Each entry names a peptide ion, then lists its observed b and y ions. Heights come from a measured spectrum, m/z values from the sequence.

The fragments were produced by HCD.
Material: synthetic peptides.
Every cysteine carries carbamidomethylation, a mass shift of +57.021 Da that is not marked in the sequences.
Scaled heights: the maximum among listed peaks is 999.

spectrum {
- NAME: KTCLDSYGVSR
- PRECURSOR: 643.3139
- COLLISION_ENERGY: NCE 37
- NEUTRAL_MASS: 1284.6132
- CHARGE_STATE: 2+
[1157.5255,739] y10,[1111.5088,8] b10,[1056.4779,741] y9,[1024.4768,9] b9,[925.4084,18] b8,
[896.4472,401] y8,[868.3869,8] b7,[783.3632,611] y7,[705.3236,17] b6,[668.3362,999] y6,
[618.2916,43] b5,[581.3042,139] y5,[528.7426,7] y9 2+,[503.2646,24] b4,[418.2408,182] y4,
[390.1806,33] b3,[361.2194,31] y3,[262.1510,94] y2,[230.1499,95] b2,[175.1190,219] y1
}

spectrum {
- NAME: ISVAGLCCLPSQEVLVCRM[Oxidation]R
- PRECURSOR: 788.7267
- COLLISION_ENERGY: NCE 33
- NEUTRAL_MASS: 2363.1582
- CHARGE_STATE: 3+
[1126.0443,164] y19 2+,[1082.5283,162] y18 2+,[1032.9941,640] y17 2+,[997.4756,999] y16 2+,[968.9648,228] y15 2+,
[912.4228,959] y14 2+,[832.4075,531] y13 2+,[752.3922,212] y12 2+,[695.8501,823] y11 2+,[647.3237,46] y10 2+,
[428.2504,64] b5,[371.2289,80] b4,[300.1918,126] b3,[201.1234,580] b2,[175.1190,184] y1
}

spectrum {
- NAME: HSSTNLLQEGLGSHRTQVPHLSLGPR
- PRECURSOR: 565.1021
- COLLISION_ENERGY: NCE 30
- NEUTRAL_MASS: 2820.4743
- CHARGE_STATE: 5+
[971.0243,78] y18 2+,[906.5030,211] y17 2+,[881.4476,32] b8,[876.5050,295] y8,[821.4503,227] y15 2+,
[792.9395,46] y14 2+,[779.4523,69] y7,[753.3890,161] b7,[749.4235,67] y13 2+,[728.0662,99] y20 3+,
[690.3715,292] y19 3+,[680.8940,32] y12 2+,[647.6853,419] y18 3+,[642.3933,158] y6,[640.3049,999] b6,
[604.6711,401] y17 3+,[602.8435,12] y11 2+,[585.6639,85] y16 3+,[547.9692,122] y15 3+,[529.3093,202] y5,
[527.2208,696] b5,[505.7487,9] b9 2+,[499.9514,13] y13 3+,[442.2773,42] y4,[441.2274,9] b8 2+,
[438.7561,271] y8 2+,[413.1779,36] b4,[390.2298,58] y7 2+,[377.1981,43] b7 2+,[329.1932,44] y3,
[320.6561,97] b6 2+,[312.1302,9] b3,[264.1141,31] b5 2+,[225.0982,63] b2,[175.1190,49] y1
}

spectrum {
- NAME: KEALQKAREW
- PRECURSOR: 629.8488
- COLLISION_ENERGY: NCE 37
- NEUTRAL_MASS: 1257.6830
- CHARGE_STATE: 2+
[1130.5953,773] y9,[1001.5527,999] y8,[930.5156,552] y7,[817.4315,958] y6,[689.3729,556] y5,
[570.3246,95] b5,[561.2780,522] y4,[501.2800,102] y8 2+,[490.2408,157] y3,[329.1819,170] b3,
[258.1448,123] b2,[205.0972,138] y1
}

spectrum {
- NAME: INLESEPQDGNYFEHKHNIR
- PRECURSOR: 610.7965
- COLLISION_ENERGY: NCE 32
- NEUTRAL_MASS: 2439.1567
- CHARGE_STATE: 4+
[1080.5697,73] y8,[1050.4801,46] y17 2+,[985.9588,106] y16 2+,[933.5013,140] y7,[877.9215,659] y14 2+,
[829.3951,112] y13 2+,[804.4587,163] y6,[783.3883,22] b7,[765.3658,999] y12 2+,[707.8524,632] y11 2+,
[686.3356,145] b6,[679.3416,117] y10 2+,[667.3998,172] y5,[622.3202,174] y9 2+,[585.6168,786] y14 3+,
[557.2930,73] b5,[540.7885,122] y8 2+,[539.3049,451] y4,[470.2609,83] b4,[467.2543,48] y7 2+,
[453.2302,52] y10 3+,[402.7330,147] y6 2+,[402.2459,120] y3,[341.2183,156] b3,[288.2030,26] y2,
[228.1343,743] b2,[175.1190,112] y1
}

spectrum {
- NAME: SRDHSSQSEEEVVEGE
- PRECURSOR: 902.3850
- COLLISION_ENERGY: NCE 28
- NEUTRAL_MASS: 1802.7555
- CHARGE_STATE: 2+
[1470.6455,107] b13,[1371.5771,176] b12,[1272.5087,129] b11,[1143.4661,57] b10,[1014.4235,57] b9,
[885.3809,27] b8,[828.8585,124] b15 2+,[800.3477,428] b14 2+,[798.3489,56] b7,[735.8264,439] b13 2+,
[686.2922,909] b12 2+,[670.2903,18] b6,[661.3039,17] y6,[636.7580,999] b11 2+,[583.2583,30] b5,
[572.2367,100] b10 2+,[532.2613,30] y5,[507.7154,25] b9 2+,[496.2263,50] b4,[433.1929,106] y4,
[359.1674,20] b3,[334.1245,82] y3,[205.0819,51] y2,[148.0604,38] y1
}

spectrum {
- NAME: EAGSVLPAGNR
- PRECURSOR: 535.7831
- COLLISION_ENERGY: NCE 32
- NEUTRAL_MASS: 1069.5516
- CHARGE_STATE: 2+
[941.5163,8] y10,[870.4792,156] y9,[813.4577,43] y8,[726.4257,128] y7,[627.3573,363] y6,
[557.2930,5] b6,[514.2732,999] y5,[471.2618,3] y10 2+,[444.2089,22] b5,[417.2205,37] y4,
[346.1833,23] y3,[345.1405,30] b4,[314.1823,16] y6 2+,[289.1619,4] y2,[258.1085,17] b3,
[257.6403,57] y5 2+,[201.0870,38] b2,[175.1190,24] y1
}

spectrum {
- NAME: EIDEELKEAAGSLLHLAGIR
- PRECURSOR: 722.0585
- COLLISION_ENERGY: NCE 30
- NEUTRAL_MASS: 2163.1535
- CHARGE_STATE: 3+
[1498.7635,107] b14,[1385.6794,94] b13,[1307.7430,58] y13,[1272.5955,48] b12,[1107.6633,43] y11,
[1057.5048,61] b9,[1036.6262,110] y10,[995.5282,39] b19 2+,[986.4677,53] b8,[979.6047,58] y9,
[961.5208,736] y18 2+,[910.4755,61] b17 2+,[904.0073,165] y17 2+,[892.5727,66] y8,[874.9569,128] b16 2+,
[839.4860,205] y16 2+,[818.4149,318] b15 2+,[779.4886,358] y7,[774.9647,357] y15 2+,[729.3301,96] b6,
[718.4226,555] y14 2+,[666.4045,999] y6,[654.3751,289] y13 2+,[636.8013,79] b12 2+,[616.2460,152] b5,
[589.8538,150] y12 2+,[554.3353,123] y11 2+,[529.3456,620] y5,[518.8167,165] y10 2+,[490.3060,69] y9 2+,
[487.2035,86] b4,[446.7900,85] y8 2+,[416.2616,471] y4,[390.2480,210] y7 2+,[358.1609,62] b3,
[345.2245,157] y3,[333.7059,600] y6 2+,[243.1339,153] b2,[175.1190,155] y1
}

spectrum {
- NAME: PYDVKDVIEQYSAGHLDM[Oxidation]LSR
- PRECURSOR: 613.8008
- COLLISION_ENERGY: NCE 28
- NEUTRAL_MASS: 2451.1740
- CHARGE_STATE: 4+
[818.3934,400] y14 2+,[817.4091,217] b7,[785.7144,667] y20 3+,[761.8514,774] y13 2+,[750.3815,234] y6,
[731.3599,544] y19 3+,[718.3406,116] b6,[697.3301,515] y12 2+,[693.0176,220] y18 3+,[659.9948,156] y17 3+,
[637.2974,185] y5,[633.3008,999] y11 2+,[603.3137,119] b5,[594.3008,237] b10 2+,[568.2739,171] b15 3+,
[551.7691,855] y10 2+,[530.2715,182] b9 2+,[522.2704,93] y4,[508.2531,237] y9 2+,[475.2187,90] b4,
[472.7346,211] y8 2+,[465.7502,165] b8 2+,[444.2238,82] y7 2+,[422.5363,125] y11 3+,[409.2082,281] b7 2+,
[376.1503,218] b3,[261.1234,178] b2,[175.1190,444] y1
}

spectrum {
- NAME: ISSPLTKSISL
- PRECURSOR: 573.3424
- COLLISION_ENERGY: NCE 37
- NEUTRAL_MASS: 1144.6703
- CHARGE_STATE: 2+
[1032.5935,95] y10,[1014.5830,67] b10,[945.5615,189] y9,[927.5510,58] b9,[858.5295,514] y8,
[814.4669,323] b8,[761.4767,403] y7,[727.4349,412] b7,[648.3926,879] y6,[547.3450,394] y5,
[473.2844,67] y9 2+,[464.2791,113] b9 2+,[429.7684,687] y8 2+,[407.7371,45] b8 2+,[385.2082,62] b4,
[288.1554,63] b3,[219.1339,999] y2,[201.1234,578] b2,[132.1019,693] y1
}

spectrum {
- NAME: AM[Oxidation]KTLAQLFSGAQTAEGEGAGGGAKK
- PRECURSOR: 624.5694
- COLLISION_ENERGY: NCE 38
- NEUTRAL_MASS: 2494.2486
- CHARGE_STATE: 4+
[1388.6764,40] y16,[1260.6179,98] y14,[1132.5593,614] y13,[1031.5116,597] y12,[960.4745,688] y11,
[873.4863,194] b8,[868.4341,85] y19 2+,[831.4319,999] y10,[811.8921,205] y18 2+,[774.4105,177] y9,
[760.4022,502] b7,[738.3578,386] y17 2+,[694.8419,206] y16 2+,[666.3311,135] y15 2+,[645.3679,872] y8,
[632.3436,264] b6,[630.8126,137] y14 2+,[588.3464,229] y7,[566.7833,123] y13 2+,[561.3065,225] b5,
[517.3093,617] y6,[516.2595,143] y12 2+,[480.7409,70] y11 2+,[460.2878,188] y5,[448.2224,88] b4,
[437.2468,150] b8 2+,[416.2196,110] y10 2+,[403.2664,120] y4,[380.7047,282] b7 2+,[347.1747,102] b3,
[346.2449,101] y3,[323.1876,98] y8 2+,[316.6754,63] b6 2+,[281.1569,36] b5 2+,[275.2078,230] y2,
[259.1583,28] y6 2+,[219.0798,187] b2,[147.1128,406] y1
}

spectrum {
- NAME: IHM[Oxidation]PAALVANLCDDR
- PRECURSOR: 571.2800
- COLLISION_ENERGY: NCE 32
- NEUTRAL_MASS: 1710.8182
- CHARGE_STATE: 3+
[1034.5452,53] b10,[962.4360,138] y8,[920.5023,58] b9,[863.3676,779] y7,[849.4651,201] b8,
[792.3305,663] y6,[750.3967,999] b7,[678.2875,311] y5,[637.3126,608] b6,[609.3008,31] y11 2+,
[574.3182,55] b11 2+,[566.2755,47] b5,[565.2035,630] y4,[517.7762,26] b10 2+,[432.1874,27] y7 2+,
[425.2362,75] b8 2+,[405.1729,151] y3,[398.1856,317] b3,[375.7020,137] b7 2+,[339.6474,51] y5 2+,
[319.1600,96] b6 2+,[290.1459,351] y2,[283.6414,41] b5 2+,[251.1503,74] b2,[175.1190,248] y1
}

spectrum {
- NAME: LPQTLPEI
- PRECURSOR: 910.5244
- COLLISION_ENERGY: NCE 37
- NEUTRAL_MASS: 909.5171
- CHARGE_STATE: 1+
[553.3344,68] b5,[471.2813,86] y4,[440.2504,999] b4,[358.1973,677] y3,[339.2027,359] b3,
[261.1445,63] y2,[211.1441,397] b2
}

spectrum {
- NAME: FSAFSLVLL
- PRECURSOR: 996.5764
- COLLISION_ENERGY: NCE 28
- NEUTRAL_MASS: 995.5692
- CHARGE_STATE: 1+
[865.4818,416] b8,[752.3978,828] b7,[653.3293,999] b6,[540.2453,213] b5,[453.2133,252] b4,
[306.1448,858] b3,[245.1860,278] y2,[235.1077,148] b2
}